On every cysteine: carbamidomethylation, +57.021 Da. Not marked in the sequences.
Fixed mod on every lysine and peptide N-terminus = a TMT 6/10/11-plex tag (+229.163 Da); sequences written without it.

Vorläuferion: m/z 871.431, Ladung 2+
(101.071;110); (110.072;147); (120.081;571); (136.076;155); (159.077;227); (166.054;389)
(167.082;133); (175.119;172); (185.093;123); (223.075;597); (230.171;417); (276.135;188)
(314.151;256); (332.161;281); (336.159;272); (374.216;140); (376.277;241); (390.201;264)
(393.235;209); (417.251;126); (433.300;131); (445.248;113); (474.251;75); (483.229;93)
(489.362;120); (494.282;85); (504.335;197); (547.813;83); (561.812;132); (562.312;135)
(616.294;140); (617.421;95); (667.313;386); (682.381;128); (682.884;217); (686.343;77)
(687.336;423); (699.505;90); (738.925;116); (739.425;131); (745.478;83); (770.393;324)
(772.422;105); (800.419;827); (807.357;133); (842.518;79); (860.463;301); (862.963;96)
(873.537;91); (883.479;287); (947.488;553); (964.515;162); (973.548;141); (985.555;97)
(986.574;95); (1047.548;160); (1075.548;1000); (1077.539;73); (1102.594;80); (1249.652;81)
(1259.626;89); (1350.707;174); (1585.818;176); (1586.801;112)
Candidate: CPEALFQPSFLGM[Oxidation]
ID confidence: confident, 99%
Runners-up: none in contention
Modified residues: oxidation on M13; Calculated monoisotopic mass: 1740.8418 Da; Matched intensity: 58%; Bonds covered: 10 of 12; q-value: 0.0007; Precursor neutral mass: 1740.847 Da; Residues whose order the peaks leave open: P2-E3, P8-S9
Fragment ions: 1075.548 is b7; 800.419 is b5; 223.075 is y2; 120.081 is Imm-F; 947.488 is b6; 687.336 is b4; 230.171 is intact tag; 166.054 is y1; 667.313 is y6; 332.161 is int(PSF); 336.159 is y3; 390.201 is b1; 314.151 is int(PSF-H2O); 159.077 is y2-CH4SO; 276.135 is int(FQ); 1047.548 is a7; 616.294 is b3; 167.082 is int(PS-H2O); 185.093 is int(PS); 445.248 is int(PSFL); 101.071 is Imm-Q; 772.422 is a5; 483.229 is y4; 1259.626 is b9

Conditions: Organism(s): Rattus norvegicus. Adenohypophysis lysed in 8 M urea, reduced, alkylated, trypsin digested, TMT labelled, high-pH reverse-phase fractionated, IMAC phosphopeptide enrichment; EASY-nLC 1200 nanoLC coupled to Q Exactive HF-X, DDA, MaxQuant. Recorded for this sample: material: adenohypophysis; multiplexed conditions: negative control and GnRH (gonadorelin) treated. The protease here was trypsin. Fragmentation was carried out by HCD.